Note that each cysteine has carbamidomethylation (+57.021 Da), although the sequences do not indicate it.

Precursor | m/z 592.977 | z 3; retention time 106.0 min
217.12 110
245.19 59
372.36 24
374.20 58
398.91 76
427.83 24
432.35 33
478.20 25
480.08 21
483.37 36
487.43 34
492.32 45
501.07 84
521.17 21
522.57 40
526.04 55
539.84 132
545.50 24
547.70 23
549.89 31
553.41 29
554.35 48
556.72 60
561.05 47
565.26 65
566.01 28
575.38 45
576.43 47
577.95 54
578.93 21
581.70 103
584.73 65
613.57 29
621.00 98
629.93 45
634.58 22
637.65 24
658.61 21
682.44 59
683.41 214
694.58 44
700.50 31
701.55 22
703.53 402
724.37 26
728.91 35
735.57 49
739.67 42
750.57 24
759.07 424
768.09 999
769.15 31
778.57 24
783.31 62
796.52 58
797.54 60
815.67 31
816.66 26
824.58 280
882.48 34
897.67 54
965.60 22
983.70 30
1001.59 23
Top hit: VLSPLFEQYNVDPQK
Confidence: 0.95
Chemical formula: C82H125N19O25
Calculated mass: 1775.9094 Da
Backbone bonds with an ion: 3 of 14
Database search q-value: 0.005
Source protein: Haloacid dehalogenase-like hydrolase (NWMN_0517, A0A0H3K6G3)
Neutral mass: 1775.909 Da
Matched peaks: 372.36 (y3); 700.50 (y6); 432.35 (y7 2+); 703.53 (b12 2+); 683.41 (y6-NH3); 492.32 (b5-H2O)

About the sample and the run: Sample origin: Staphylococcus aureus subsp. aureus str. Newman. Enzymatic digestion was performed using trypsin. The experiment used CID for fragmentation. Fragment tolerance: 0.5 m/z.